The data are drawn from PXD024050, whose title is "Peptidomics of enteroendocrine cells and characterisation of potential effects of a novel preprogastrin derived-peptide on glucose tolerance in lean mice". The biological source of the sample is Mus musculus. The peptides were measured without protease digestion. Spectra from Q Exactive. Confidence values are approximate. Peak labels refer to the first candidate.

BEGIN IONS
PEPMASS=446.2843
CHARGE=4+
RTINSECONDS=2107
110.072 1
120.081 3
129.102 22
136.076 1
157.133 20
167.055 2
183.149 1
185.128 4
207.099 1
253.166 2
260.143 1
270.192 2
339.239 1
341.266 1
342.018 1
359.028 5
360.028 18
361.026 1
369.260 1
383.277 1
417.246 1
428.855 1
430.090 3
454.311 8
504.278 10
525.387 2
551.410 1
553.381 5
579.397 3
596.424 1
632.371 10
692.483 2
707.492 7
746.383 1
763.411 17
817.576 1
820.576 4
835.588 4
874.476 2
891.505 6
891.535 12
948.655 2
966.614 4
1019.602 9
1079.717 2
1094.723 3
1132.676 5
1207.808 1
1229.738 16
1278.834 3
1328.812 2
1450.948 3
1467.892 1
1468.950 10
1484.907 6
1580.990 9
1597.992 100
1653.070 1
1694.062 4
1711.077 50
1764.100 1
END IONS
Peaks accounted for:
ion	m/z
a2	157.133
b2	185.128
internal KM	260.143
internal IR	270.192
internal PLK	339.239
internal IRV	369.260
internal LIR	383.277
y3	417.246
b4	454.311
y4	504.278
a5	525.387
b5	553.381
y5	632.371
y6-NH3	746.383
y6	763.411
y7-NH3	874.476
y7	891.505
y8	1019.602
y9	1132.676
y10	1229.738
b11	1278.834
y11	1328.812
y12-NH3	1467.892
y12	1484.907
y13	1597.992
y14-NH3	1694.062
y14	1711.077
Candidate: ALIRVPLKKMKSIRE (0.99)
Molecular formula: C80H148N24O19S
Monoisotopic mass: 1781.1073 Da
Bonds covered: 12 of 14
From protein: Gastricsin (Pgc, Q9D7R7)
Residues: 17-31
Organism: Mus musculus
Precursor neutral mass: 1781.108 Da